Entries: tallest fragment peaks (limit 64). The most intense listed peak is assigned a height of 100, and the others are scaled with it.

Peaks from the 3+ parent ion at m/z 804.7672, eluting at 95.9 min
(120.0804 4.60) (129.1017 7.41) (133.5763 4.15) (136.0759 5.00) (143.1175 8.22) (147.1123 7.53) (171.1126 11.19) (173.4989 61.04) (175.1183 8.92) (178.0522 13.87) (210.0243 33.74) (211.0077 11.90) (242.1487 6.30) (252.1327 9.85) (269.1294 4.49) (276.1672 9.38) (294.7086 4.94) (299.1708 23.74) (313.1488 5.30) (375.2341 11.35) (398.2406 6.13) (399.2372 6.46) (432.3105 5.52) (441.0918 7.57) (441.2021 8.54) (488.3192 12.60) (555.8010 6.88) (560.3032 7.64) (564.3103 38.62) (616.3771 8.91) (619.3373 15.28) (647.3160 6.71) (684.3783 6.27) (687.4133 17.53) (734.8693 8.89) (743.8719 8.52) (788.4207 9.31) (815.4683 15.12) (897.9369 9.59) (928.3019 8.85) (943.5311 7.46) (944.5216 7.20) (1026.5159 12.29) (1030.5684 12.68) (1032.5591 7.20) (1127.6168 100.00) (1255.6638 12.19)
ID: GLQVGQTSTATIQPSQQAQIVTR (prob. 0.99)
Formula: C101H174N32O36; Calculated mass: 2411.2769 Da; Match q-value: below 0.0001; Protein match: TOX high mobility group box family member 4 (Tox4, Q8BU11); Position in protein: 399-421; Species: Mus musculus; Measured neutral mass: 2411.280 Da; Order taken from the database: G1-L2, G5-I12
Marked peaks:
ion	m/z
a2	143.1175
b2	171.1126
y1	175.1183
int(LQ)	242.1487
y2	276.1672
b3	299.1708
int(QPS)	313.1488
y3	375.2341
b4	398.2406
y7-H2O(2+)	399.2372
y4	488.3192
y10-NH3(2+)	555.8010
y10(2+)	564.3103
y5	616.3771
y11-H2O(2+)	619.3373
y6	687.4133
y7	815.4683
y8	943.5311
b11-H2O	1026.5159
y9	1030.5684
y10	1127.6168
y11	1255.6638

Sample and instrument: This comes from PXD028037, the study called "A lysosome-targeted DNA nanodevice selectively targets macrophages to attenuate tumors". organism=Mus musculus. Digestion protease: trypsin. Instrument used: Orbitrap Fusion Lumos. Fragmentation used: HCD.